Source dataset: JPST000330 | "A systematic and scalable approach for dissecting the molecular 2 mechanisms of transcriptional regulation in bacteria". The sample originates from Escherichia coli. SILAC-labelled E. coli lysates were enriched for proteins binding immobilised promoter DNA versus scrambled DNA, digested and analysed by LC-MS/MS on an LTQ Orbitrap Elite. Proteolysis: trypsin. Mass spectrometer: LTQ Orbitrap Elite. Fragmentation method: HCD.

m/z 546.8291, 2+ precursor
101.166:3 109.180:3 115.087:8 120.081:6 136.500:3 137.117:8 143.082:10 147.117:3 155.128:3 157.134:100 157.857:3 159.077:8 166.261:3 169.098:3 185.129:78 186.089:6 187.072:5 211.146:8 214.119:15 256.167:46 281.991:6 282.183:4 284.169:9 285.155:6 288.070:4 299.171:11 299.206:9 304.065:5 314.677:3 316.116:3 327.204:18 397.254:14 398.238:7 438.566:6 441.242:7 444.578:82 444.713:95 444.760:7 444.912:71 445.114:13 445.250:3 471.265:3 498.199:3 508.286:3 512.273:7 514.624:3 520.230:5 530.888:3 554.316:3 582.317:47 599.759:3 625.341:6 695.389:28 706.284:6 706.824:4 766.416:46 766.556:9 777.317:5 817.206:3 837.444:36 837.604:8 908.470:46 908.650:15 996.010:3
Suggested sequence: ALAAALGQIEK(+8.01) (99%)
Mods: a heavy SILAC label on K11
Matched intensity: 32%
Protein match: Protein RecA (recA, P0A7G8)
Position in protein: 10-20
Organism: Escherichia coli
Neutral mass: 1091.644 Da
Residues whose order the peaks leave open: A1-L2, L6-Q8
Ion assignments: 155.13 -> y1 +K(+8.01), 284.17 -> y2 +E, 397.25 -> y3 +I, 185.13 -> b2 +AL, 256.17 -> b3 +A, 327.20 -> b4 +A, 398.24 -> b5 +A, 137.12 -> y1-H2O, 508.29 -> y4-NH3, 157.13 -> a2, 299.21 -> a4, 214.12 -> AAA internal, 299.17 -> LGQ internal